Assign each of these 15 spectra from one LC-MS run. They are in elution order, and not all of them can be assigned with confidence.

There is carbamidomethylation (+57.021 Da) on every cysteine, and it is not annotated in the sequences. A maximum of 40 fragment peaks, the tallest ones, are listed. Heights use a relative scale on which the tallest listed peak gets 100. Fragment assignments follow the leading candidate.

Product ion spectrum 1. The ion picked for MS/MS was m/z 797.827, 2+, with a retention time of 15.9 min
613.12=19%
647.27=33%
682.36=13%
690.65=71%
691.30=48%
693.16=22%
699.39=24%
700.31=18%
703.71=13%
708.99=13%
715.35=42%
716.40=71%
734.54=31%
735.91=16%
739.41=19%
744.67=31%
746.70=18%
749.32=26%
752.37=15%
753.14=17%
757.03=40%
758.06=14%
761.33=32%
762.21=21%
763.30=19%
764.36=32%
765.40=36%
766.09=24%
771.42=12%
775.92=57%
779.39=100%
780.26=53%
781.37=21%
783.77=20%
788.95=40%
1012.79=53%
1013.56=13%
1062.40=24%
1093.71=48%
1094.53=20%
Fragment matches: 1062.40 (y9); 647.27 (y11^2+); 739.41 (b7-18); 788.95 (precursor-18^2+)
Candidate: TISACSHEESEGCK, 90%
Calculated mass: 1593.6399 Da
Share of listed intensity explained: 9%

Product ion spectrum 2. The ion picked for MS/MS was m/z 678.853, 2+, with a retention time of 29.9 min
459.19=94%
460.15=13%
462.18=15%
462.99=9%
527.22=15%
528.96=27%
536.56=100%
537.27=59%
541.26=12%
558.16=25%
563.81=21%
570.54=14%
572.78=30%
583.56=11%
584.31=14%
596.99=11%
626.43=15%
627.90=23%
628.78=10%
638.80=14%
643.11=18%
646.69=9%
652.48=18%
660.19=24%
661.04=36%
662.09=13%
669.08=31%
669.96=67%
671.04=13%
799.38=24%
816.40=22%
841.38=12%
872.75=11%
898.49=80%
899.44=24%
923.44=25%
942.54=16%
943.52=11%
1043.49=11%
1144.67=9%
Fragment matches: 459.19 (y4); 558.16 (y5); 816.40 (y7); 1144.67 (y10); 572.78 (y10^2+); 541.26 (b5); 799.38 (b7); 898.49 (b8); 669.96 (precursor-18^2+); 460.15 (y4 M+1); 899.44 (b8 M+1)
Candidate: LVQEAEEVPQSK, 90%
Calculated mass: 1355.6933 Da
Share of listed intensity explained: 40%

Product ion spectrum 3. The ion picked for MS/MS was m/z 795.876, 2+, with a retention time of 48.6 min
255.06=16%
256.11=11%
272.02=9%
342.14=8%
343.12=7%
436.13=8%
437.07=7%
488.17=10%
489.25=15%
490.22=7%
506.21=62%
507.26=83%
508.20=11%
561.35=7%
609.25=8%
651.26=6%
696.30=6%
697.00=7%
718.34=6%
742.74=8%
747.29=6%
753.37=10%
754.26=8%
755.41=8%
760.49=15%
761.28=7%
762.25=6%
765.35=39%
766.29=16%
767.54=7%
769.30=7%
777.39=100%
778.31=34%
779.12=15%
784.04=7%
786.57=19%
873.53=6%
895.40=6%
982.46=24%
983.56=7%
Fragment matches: 895.40 (y8); 982.46 (y9); 609.25 (b5); 696.30 (b6); 342.14 (y3-17); 777.39 (y7-17); 769.30 (a7); 778.31 (y7-17 M+1); 983.56 (y9 M+1)
Candidate: FAENFSTTSSCVIK, 60%

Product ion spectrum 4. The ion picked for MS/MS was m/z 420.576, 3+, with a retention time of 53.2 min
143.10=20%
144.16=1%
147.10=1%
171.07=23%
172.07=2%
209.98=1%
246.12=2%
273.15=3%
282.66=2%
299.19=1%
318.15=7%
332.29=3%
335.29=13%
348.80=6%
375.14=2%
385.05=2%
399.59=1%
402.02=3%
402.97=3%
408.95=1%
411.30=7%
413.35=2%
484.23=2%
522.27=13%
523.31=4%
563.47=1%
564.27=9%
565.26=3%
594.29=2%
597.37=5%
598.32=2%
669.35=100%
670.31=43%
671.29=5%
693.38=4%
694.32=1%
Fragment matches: no assignments
Candidate: unassigned

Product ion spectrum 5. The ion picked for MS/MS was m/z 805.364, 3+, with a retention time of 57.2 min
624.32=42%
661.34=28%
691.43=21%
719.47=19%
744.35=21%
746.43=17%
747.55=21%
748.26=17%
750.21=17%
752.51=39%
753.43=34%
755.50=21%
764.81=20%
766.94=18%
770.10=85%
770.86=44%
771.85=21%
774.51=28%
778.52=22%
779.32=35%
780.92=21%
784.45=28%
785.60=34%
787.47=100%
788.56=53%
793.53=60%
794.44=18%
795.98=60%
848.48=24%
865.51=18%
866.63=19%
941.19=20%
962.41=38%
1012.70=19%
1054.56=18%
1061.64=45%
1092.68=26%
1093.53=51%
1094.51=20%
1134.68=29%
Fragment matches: 719.47 (y6); 848.48 (y7); 962.41 (y8); 1093.53 (y9); 1061.64 (y18^2+); 778.52 (b6); 661.34 (b11^2+); 1134.68 (b19^2+); 1094.51 (y9 M+1)
Candidate: YEELDKESQAQMNEELSGWK, 90%
Calculated mass: 2413.0744 Da
Share of listed intensity explained: 22%

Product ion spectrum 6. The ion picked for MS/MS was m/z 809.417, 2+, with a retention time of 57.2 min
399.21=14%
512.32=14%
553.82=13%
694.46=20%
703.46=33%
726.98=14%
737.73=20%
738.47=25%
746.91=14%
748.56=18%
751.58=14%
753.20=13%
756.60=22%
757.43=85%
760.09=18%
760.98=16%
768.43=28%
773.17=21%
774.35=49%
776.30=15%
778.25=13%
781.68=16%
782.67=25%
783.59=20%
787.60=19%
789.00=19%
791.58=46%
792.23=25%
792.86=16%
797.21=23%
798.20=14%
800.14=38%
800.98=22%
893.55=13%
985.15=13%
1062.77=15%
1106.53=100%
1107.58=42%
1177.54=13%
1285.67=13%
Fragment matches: 748.56 (y7); 1106.53 (y10); 553.82 (y10^2+); 1177.54 (y11); 703.46 (y13^2+); 760.09 (y14^2+); 512.32 (b5); 1285.67 (b13); 800.14 (precursor-18^2+); 1107.58 (y10 M+1)
Candidate: VLLDAPCTGTGTVWK, 90%
Calculated mass: 1616.8232 Da
Share of listed intensity explained: 31%

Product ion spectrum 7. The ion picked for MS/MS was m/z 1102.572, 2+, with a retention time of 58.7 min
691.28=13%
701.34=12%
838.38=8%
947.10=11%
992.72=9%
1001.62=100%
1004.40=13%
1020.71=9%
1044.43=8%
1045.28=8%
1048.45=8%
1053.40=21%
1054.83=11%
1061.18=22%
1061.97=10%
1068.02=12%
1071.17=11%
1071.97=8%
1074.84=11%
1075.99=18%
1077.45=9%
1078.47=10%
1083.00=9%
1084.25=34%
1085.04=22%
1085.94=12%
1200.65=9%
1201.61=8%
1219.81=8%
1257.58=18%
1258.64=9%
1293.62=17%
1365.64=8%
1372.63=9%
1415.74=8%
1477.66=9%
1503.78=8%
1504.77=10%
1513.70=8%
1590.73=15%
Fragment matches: 701.34 (y7); 838.38 (y8); 1293.62 (y13); 1477.66 (y15); 1503.78 (b14); 1219.81 (y12-17); 1048.45 (b10-17); 1504.77 (b14 M+1)
Candidate: DLIEQQLAGPAMVHPSEAVAK, 90%
Calculated mass: 2203.1307 Da
Share of listed intensity explained: 14%

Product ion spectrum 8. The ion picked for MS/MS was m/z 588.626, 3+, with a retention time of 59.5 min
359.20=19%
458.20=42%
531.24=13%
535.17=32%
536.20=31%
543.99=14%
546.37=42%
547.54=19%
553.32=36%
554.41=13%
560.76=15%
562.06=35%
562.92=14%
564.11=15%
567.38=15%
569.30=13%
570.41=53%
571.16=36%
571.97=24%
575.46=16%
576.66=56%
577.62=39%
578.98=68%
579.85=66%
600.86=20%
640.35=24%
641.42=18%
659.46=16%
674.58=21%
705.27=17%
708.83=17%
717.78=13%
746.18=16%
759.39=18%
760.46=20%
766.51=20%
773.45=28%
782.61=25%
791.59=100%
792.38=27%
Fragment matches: 546.37 (y4); 659.46 (y5); 760.46 (y6); 782.61 (y14^2+); 553.32 (b11^2+); 674.58 (y12^2+ or b13^2+); 547.54 (y4 M+1)
Candidate: SLDTDNSGTITLEELR, 90%
Calculated mass: 1762.8585 Da
Share of listed intensity explained: 16%

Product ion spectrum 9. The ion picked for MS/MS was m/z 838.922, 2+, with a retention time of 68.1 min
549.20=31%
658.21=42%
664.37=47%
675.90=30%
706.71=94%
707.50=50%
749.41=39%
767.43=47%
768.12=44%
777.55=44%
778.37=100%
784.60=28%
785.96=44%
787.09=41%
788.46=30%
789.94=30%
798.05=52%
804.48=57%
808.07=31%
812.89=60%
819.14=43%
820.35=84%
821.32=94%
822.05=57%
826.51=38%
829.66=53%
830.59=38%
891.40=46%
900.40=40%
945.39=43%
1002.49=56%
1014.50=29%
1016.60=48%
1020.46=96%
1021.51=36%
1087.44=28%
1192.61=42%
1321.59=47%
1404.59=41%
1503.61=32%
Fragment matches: 1192.61 (y10); 1087.44 (b9-17)
Candidate: GWQLSEFQQDVIAR, 60%

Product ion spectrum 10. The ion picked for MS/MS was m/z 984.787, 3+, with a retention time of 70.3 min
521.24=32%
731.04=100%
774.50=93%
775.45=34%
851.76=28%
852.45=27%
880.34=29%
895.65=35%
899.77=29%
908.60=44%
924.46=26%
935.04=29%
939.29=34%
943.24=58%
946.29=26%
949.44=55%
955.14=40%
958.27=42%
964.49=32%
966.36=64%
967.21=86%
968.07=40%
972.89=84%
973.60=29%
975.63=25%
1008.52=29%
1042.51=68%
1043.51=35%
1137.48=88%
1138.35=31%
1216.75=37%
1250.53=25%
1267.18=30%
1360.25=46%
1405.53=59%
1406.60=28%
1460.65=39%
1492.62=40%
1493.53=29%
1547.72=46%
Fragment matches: 521.24 (y5); 880.34 (y8); 1008.52 (y9); 1137.48 (y10); 1250.53 (y11); 1460.65 (y13); 731.04 (y13^2+); 1547.72 (y14); 774.50 (y14^2+); 895.65 (y16^2+); 939.29 (y17^2+); 1405.53 (b13); 1492.62 (b14); 851.76 (b16^2+); 908.60 (b17^2+); 972.89 (b18^2+); 1216.75 (b22^2+); 1267.18 (b23^2+); 1360.25 (b25^2+); 1138.35 (y10 M+1); 1406.60 (b13 M+1); 1493.53 (b14 M+1)
Candidate: QMEANQSGETSLESPLLEQDMLTDASK, 90%
Calculated mass: 2951.3376 Da
Share of listed intensity explained: 57%

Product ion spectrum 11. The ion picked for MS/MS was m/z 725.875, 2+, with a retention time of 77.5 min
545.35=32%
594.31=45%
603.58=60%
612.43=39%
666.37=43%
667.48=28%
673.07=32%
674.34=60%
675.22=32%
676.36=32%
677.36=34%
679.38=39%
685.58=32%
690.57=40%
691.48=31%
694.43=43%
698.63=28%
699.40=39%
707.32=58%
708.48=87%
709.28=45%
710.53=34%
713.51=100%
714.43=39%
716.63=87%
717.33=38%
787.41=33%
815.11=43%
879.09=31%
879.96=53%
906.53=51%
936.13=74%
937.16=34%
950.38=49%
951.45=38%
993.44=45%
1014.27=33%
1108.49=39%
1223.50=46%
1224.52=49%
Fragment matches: 666.37 (y6); 1108.49 (y10); 716.63 (precursor-18^2+)
Candidate: DQVTDLLFLDSGK, 60%

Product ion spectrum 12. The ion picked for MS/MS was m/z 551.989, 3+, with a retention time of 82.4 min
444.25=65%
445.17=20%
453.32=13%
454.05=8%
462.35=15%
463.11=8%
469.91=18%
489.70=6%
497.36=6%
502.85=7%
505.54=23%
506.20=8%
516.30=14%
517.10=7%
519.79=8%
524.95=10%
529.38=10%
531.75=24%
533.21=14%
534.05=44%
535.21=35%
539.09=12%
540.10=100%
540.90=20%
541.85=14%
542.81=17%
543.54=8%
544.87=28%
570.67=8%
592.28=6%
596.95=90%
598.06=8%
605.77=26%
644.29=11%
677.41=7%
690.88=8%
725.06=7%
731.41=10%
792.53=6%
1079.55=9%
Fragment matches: 444.25 (y4); 644.29 (y6); 731.41 (y7); 462.35 (b10^2+); 605.77 (b13^2+); 792.53 (b9-18); 453.32 (b10-18^2+); 1079.55 (b12-18); 596.95 (b13-18^2+); 445.17 (y4 M+1)
Candidate: TPIGALLGSLSSLPATR, 60%

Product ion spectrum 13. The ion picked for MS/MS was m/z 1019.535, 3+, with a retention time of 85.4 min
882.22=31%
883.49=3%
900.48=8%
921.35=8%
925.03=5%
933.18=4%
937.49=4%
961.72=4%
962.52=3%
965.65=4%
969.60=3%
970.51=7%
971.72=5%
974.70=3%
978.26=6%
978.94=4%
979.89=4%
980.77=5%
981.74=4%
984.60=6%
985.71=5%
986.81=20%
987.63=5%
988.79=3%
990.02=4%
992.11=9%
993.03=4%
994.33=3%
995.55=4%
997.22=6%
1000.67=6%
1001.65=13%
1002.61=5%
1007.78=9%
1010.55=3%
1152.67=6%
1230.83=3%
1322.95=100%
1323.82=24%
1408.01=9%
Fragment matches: 1152.67 (y23^2+); 1230.83 (y25^2+); 1322.95 (y27^2+); 1408.01 (y29^2+)
Candidate: EIGLPSGVLNIVTGLGNEAGAPLSSHPDVDK, 90%
Calculated mass: 3055.5826 Da
Share of listed intensity explained: 33%

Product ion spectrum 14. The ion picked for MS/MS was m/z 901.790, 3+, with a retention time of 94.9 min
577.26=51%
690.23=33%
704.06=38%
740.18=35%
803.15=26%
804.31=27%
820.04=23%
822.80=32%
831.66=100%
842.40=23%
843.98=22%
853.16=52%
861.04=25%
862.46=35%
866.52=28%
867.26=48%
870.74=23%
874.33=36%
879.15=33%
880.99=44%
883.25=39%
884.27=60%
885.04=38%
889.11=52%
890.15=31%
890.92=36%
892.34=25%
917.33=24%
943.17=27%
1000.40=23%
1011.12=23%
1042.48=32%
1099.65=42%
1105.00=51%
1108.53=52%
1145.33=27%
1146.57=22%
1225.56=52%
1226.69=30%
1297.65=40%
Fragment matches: 740.18 (y7); 853.16 (y8); 704.06 (y14^2+); 831.66 (y17^2+); 867.26 (y18^2+); 1108.53 (y22^2+); 842.40 (b7); 1042.48 (b9); 1297.65 (b12); 890.92 (b17^2+); 1105.00 (b21^2+)
Candidate: LFNLPAWEAPSAPALNSALNMFGGSK, 90%
Calculated mass: 2702.3527 Da
Share of listed intensity explained: 35%

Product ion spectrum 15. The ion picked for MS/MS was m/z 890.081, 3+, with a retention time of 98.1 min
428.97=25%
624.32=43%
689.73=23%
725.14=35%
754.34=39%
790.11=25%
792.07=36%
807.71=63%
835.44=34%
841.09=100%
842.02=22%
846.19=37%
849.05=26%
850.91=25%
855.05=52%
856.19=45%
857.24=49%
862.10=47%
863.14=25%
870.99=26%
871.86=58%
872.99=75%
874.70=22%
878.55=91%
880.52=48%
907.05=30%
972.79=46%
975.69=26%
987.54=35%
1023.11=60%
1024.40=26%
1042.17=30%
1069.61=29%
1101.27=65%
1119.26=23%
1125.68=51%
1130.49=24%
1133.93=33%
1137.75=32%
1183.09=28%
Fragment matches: 624.32 (y6); 725.14 (y7); 428.97 (y8^2+); 987.54 (y9); 792.07 (b15^2+); 907.05 (b17^2+); 972.79 (b18^2+); 1023.11 (b19^2+); 1101.27 (b21^2+); 1069.61 (y10-17); 689.73 (b13-18^2+); 754.34 (b14-18^2+)
Candidate: VPDFVEGMVYSATEGVMMTGVYASK, 60%

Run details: The peptides result from digestion with trypsin. The data were collected using CID fragmentation. Low-resolution MS/MS; allow 0.5 m/z on fragment masses.